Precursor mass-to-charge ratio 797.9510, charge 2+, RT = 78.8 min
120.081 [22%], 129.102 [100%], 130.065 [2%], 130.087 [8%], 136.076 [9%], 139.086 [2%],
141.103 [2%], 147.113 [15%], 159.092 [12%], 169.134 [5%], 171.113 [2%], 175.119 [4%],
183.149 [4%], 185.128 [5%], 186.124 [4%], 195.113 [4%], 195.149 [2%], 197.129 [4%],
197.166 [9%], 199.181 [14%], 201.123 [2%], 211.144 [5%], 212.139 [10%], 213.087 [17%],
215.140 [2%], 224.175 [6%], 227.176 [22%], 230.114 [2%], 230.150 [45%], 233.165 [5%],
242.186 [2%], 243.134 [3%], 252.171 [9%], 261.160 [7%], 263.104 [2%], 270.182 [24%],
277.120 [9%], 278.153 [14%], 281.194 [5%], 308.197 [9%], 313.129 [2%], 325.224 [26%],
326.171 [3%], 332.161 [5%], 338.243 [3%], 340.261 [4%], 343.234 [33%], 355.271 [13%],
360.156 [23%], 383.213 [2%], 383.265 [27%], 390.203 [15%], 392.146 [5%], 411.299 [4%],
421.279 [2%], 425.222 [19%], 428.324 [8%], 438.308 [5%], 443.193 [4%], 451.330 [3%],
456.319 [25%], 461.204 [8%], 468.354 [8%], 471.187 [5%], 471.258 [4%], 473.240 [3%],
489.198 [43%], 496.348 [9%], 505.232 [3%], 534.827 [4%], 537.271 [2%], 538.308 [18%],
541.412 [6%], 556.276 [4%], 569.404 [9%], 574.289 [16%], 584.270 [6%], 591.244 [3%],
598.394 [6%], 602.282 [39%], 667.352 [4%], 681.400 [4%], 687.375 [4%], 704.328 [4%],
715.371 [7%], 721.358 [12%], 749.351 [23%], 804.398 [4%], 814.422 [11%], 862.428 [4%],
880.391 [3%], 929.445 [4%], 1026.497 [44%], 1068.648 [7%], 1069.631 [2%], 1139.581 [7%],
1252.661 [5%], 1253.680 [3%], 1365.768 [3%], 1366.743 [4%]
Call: TKLLIPDFELFMK
Posterior probability: 0.99
Modified residues: none
Theoretical neutral mass: 1593.8840 Da
Matched intensity: 61%
Source protein: LysM domain protein (TDE_0018, Q73RR7)
Protein positions: 116-128
Species: Treponema denticola
Neutral mass: 1593.887 Da
Residues whose order the peaks leave open: T1-K2
What each peak is: 120.081 -> imm F, 129.102 -> y1-H2O, 130.087 -> y1-NH3, 147.113 -> y1, 212.139 -> b2-H2O, 230.150 -> b2, 278.153 -> y2, 325.224 -> b3-H2O, 326.171 -> int IPD, 340.261 -> int LLI, 343.234 -> b3, 355.271 -> int KLL, 360.156 -> int PDF, 390.203 -> int FEL, 392.146 -> int DFE, 425.222 -> y3, 428.324 -> a4, 438.308 -> b4-H2O, 456.319 -> b4, 468.354 -> int KLLI, 473.240 -> int IPDF, 489.198 -> int PDFE, 505.232 -> int DFEL, 537.271 -> int FELF, 538.308 -> y4, 541.412 -> a5, 569.404 -> b5, 602.282 -> int PDFEL, 667.352 -> y5, 749.351 -> int PDFELF, 814.422 -> y6, 929.445 -> y7, 1026.497 -> y8, 1139.581 -> y9, 1252.661 -> y10

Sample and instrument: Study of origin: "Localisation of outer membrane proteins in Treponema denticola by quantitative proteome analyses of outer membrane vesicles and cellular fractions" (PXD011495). Sample species: Treponema denticola ATCC 35405. Recorded for this sample: strain: ATCC 35405. The digesting enzyme was trypsin. Acquisition details: instrument Q Exactive, fragmentation HCD.